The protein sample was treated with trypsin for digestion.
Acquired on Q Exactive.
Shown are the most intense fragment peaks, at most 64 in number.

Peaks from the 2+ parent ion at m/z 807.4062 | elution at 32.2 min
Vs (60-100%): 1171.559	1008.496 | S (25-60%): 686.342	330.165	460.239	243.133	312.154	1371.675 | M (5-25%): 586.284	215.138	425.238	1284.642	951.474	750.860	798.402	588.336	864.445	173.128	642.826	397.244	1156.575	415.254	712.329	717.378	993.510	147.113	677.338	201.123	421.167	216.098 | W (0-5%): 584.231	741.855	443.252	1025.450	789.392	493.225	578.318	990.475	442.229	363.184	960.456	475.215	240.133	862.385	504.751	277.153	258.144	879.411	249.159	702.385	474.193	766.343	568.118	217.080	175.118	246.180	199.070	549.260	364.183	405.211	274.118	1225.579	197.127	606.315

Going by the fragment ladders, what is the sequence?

The precursor ion (m/z 807.4062, charge 2+) has a neutral mass of 1612.798 Da.

The y ladder begins at 19.018 (water plus a proton) and is read from the C-terminus:
y1 147.113: +128.095 = K
y3 363.184: +216.071 = possibly D + T, or E + S
y4 460.239: +97.055 = P
y5 588.336: +128.097 = K
y6 717.378: +129.042 = E
y7 864.445: +147.067 = F
y8 951.474: +87.029 = S
y9 1008.496: +57.022 = G
y10 1171.559: +163.063 = Y
y11 1284.642: +113.083 = L/I
y12 1371.675: +87.033 = S
Remainder from the last y ion to MH+: 242.13 = possibly E + L/I, or K + N

b series (read from the N-terminus; start 1.007, a proton):
b2 243.133: +242.126 = possibly E + L/I, or K + N
b3 330.165: +87.032 = S
b4 443.252: +113.087 = L/I
b5 606.315: +163.063 = Y

From these steps alone: (242.126 Da)SLYGSFEKP(216.071 Da)K. Read L as L or I.

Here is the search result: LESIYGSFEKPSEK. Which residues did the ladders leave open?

LE weighs 242.127, for the gap of 242.126.
SE weighs 216.075, for the gap of 216.071.
Calculated mass 1612.798 Da; observed 1612.798 Da.

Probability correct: 99%
Fragment annotation:
* 147.113 = y1
* 173.128 = int. SI-CO
* 199.070 = int. ES-H2O
* 201.123 = int. SI
* 215.138 = a2
* 217.080 = int. ES
* 243.133 = b2
* 249.159 = int. IY-CO
* 258.144 = y2-H2O
* 277.153 = int. IY
* 312.154 = b3-H2O
* 330.165 = b3
* 363.184 = y3
* 364.183 = int. SIY
* 405.211 = int. FEK
* 415.254 = a4
* 425.238 = b4-H2O
* 442.229 = y4-H2O
* 443.252 = b4
* 460.239 = y4
* 493.225 = int. ESIY
* 504.751 = y9^2
* 578.318 = a5
* 586.284 = y10^2
* 588.336 = y5
* 606.315 = b5
* 642.826 = y11^2
* 677.338 = y12-H2O^2
* 686.342 = y12^2
* 717.378 = y6
* 741.855 = y13-H2O^2
* 750.860 = y13^2
* 798.402 = prec-H2O^2
* 864.445 = y7
* 951.474 = y8
* 1008.496 = y9
* 1171.559 = y10
* 1284.642 = y11
* 1371.675 = y12